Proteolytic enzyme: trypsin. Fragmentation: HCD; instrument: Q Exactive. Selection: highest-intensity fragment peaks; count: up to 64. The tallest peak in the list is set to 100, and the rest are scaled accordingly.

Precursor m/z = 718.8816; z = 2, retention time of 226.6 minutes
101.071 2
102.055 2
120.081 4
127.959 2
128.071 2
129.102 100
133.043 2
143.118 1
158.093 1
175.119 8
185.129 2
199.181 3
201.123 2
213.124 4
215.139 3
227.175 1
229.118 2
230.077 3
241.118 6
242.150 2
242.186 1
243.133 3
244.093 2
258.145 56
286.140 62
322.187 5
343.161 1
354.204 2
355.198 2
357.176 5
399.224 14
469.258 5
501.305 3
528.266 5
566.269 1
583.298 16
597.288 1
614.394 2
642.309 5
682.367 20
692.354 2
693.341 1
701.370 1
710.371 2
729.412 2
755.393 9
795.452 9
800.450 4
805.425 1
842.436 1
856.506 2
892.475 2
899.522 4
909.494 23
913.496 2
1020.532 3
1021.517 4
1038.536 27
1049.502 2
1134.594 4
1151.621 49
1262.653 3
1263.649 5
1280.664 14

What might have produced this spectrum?
(cam)-VELENLVNFFR (0.85)

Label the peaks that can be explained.
102.055 = Imm-E | 120.081 = Imm-F | 129.102 = a1 | 158.093 = y1-NH3 | 175.119 = y1 | 215.139 = internal-EL-CO | 243.133 = internal-EL | 244.093 = internal-EN | 258.145 = a2 | 286.140 = b2 | 322.187 = y2 | 357.176 = internal-LEN | 399.224 = b3 | 469.258 = y3 | 528.266 = b4 | 566.269 = y4-NH3 | 583.298 = y4 | 642.309 = b5 | 682.367 = y5 | 710.371 = prec-NH3²⁺ | 755.393 = b6 | 795.452 = y6 | 892.475 = y7-NH3 | 909.494 = y7 | 1020.532 = y8-H2O | 1021.517 = y8-NH3 | 1038.536 = y8 | 1134.594 = y9-NH3 | 1151.621 = y9 | 1262.653 = b10 | 1280.664 = y10

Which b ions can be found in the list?
b2, b3, b4, b5, b6 and b10.

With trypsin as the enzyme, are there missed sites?
No site was missed.

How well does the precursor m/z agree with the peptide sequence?
Since the calculated m/z is 718.8803, the error works out to +1.9 ppm.

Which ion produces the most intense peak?
m/z 129.102 represents a1, namely the first residue (V), charge 1+, minus CO.